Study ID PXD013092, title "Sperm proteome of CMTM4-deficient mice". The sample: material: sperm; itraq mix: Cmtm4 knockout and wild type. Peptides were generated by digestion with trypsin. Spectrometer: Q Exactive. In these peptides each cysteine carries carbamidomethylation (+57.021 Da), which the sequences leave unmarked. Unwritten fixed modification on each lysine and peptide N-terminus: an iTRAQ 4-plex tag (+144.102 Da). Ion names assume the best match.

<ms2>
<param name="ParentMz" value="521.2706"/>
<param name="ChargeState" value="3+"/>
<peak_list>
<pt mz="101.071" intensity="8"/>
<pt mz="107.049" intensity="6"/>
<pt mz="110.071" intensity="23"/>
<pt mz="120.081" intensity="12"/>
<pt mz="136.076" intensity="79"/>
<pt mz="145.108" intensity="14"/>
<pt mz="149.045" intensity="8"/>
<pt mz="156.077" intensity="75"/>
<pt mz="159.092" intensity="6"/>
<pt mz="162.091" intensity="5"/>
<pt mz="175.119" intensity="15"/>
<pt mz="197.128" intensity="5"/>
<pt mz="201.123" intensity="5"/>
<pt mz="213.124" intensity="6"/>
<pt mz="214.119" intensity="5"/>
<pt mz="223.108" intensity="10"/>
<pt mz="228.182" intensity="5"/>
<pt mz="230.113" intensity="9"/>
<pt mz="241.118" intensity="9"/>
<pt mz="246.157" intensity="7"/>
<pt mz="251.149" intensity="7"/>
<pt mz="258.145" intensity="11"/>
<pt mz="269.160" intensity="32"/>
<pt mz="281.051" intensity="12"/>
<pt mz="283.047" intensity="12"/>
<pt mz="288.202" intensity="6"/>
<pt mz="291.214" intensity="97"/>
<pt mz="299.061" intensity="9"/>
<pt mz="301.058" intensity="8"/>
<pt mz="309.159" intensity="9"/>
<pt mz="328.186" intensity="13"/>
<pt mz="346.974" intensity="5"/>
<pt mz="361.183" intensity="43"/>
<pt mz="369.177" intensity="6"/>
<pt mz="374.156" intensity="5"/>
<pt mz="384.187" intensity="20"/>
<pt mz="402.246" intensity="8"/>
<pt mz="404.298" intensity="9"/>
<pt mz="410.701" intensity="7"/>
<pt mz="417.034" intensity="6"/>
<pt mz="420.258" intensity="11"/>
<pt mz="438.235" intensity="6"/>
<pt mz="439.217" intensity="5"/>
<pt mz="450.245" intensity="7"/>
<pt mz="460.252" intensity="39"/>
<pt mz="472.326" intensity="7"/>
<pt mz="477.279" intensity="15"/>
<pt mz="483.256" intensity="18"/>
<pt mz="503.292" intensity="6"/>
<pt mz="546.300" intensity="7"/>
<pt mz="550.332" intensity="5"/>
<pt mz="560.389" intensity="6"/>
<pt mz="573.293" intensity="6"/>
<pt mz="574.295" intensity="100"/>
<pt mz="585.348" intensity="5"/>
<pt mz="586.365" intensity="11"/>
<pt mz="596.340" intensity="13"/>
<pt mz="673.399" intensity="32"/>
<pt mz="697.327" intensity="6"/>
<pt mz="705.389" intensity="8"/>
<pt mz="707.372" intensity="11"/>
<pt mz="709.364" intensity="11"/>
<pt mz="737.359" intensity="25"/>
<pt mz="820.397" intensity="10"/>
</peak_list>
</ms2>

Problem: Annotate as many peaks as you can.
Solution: 156.077 -> y1; 269.160 -> y2; 384.187 -> y3; 483.256 -> y4; 596.340 -> y5; 246.157 -> b1; 361.183 -> b2; 460.252 -> b3; 574.295 -> b4; 737.359 -> b5; 251.149 -> y2-H2O; 707.372 -> y6-NH3; 820.397 -> b6-H2O; 546.300 -> a4; 709.364 -> a5; 214.119 -> internal VN; 230.113 -> internal TQ; 328.186 -> internal LVD; 101.071 -> imm(Q); 110.071 -> imm(H); 136.076 -> imm(Y); 145.108 -> intact tag

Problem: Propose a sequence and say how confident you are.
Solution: TDVNYTQLVDLH (confidence 0.99)

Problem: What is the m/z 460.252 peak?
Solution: m/z 460.252 represents b3, namely the first 3 residues (TDV), charge 1+.

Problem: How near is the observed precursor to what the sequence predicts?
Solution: Expected m/z 521.2708; deviation -0.4 ppm.

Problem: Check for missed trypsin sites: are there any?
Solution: The peptide contains none.